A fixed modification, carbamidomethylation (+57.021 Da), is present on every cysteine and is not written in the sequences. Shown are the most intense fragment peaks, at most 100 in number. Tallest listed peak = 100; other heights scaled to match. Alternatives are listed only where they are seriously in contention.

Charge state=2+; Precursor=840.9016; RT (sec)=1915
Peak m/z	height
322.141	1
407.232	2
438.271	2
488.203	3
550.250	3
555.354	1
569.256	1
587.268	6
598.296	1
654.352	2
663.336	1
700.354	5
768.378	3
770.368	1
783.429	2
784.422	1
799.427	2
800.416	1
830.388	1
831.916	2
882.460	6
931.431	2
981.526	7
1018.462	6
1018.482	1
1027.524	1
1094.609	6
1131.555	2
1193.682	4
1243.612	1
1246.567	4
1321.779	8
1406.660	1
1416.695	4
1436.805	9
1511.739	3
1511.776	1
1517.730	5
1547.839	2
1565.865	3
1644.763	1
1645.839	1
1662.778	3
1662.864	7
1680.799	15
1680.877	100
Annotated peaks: 598.296 (y5), 830.388 (y7 +TM), 931.431 (y8 +T), 1018.462 (y9 +S), 1131.555 (y10 +I), 1246.567 (y11 +D), 1416.695 (y13 +GI), 1517.730 (y14 +T), 322.141 (b3 +YTG), 550.250 (b5 +ID), 663.336 (b6 +I), 1680.799 (precursor)
Likeliest peptide: YTGIDISTTMHNEAK - 90%
Modified residues: none
Theoretical neutral mass: 1679.7825 Da
Mass error: +3.7 ppm
Explained intensity: 19%
Bond coverage: 9 of 14
Precursor neutral mass: 1679.789 Da
Order not fixed by the main ion series: T9-M10, H11-K15

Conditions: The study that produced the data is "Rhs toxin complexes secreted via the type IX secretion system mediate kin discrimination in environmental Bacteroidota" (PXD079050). In terms of species, the sample is from Chryseobacterium nematophagum. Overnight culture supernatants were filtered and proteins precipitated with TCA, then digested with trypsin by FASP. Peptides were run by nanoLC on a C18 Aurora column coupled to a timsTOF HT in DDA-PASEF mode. Sample details: material: culture supernatant (secreted proteins); time: overnight culture; extract: TCA precipitation. Enzyme used for proteolysis: trypsin. Acquisition was done on timsTOF HT.